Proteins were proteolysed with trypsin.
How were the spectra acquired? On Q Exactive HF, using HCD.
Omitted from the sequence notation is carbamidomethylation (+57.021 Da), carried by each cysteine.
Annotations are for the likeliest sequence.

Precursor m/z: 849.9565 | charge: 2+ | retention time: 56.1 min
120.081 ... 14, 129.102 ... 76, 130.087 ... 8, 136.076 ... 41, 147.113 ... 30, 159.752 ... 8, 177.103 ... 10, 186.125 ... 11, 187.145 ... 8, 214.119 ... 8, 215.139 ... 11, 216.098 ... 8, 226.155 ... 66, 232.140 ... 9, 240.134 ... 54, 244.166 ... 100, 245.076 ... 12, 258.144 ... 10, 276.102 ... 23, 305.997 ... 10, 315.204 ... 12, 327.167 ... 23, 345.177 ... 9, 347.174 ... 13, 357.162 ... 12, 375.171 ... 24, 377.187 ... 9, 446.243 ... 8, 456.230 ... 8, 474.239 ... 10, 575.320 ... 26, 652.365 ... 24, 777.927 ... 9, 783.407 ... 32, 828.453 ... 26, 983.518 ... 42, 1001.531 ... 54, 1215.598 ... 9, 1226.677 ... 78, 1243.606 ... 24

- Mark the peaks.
  129.102: y1-H2O
130.087: y1-NH3
136.076: immonium Y
147.113: y1
216.098: int SQ
226.155: y2-H2O
240.134: b2-H2O
244.166: y2
258.144: b2
315.204: y3
327.167: b3-H2O
345.177: b3
575.320: y5
652.365: int PKPELS
777.927: y14++
983.518: y9-H2O
1001.531: y9
1226.677: y11

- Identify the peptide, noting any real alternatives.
    (carb)-TISQPKPELSPYAPK [90%]

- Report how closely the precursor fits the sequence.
  The mass error is -0.2 ppm, as the calculated m/z is 849.9567.

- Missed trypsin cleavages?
  No, none.

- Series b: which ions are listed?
  b2 and b3.

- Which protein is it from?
  Polyribonucleotide nucleotidyltransferase (pnp, Q18BI4), residues 542 to 556.